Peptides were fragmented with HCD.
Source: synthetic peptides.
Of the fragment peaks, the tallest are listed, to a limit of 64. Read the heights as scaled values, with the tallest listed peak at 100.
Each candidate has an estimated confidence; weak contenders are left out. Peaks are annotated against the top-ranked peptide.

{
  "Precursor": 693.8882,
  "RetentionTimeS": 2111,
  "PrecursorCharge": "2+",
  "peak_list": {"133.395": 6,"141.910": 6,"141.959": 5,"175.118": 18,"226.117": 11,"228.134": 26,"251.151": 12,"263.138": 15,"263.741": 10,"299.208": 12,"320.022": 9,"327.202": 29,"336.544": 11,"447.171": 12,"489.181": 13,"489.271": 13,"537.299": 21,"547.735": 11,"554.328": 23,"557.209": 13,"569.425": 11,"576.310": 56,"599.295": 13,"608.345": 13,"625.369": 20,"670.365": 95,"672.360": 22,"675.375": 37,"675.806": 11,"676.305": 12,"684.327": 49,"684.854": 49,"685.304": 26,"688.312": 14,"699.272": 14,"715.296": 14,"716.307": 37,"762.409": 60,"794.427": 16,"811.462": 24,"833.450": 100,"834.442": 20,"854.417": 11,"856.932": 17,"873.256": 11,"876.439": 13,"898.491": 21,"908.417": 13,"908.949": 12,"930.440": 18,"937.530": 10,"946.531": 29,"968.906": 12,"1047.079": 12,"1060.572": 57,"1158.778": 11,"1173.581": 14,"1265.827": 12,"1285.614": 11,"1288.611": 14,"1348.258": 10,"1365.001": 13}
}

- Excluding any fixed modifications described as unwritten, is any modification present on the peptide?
  No modification to report.

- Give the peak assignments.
    175.118 y1
  228.134 b3
  299.208 a4
  327.202 b4
  489.271 y5
  537.299 b6-NH3
  554.328 b6
  576.310 y6
  608.345 b7-NH3
  625.369 b7
  675.375 y7
  762.409 y8
  794.427 b9-NH3
  811.462 b9
  833.450 y9
  898.491 b10
  946.531 y10
  1060.572 y11

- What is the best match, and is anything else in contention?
  1) GAVVNLASVSSGAVR, probability 99%

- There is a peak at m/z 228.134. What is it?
  The signal at m/z 228.134 corresponds to b3, namely the first 3 residues (GAV), charge 1+.

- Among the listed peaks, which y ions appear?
  y1, y5, y6, y7, y8, y9, y10 and y11.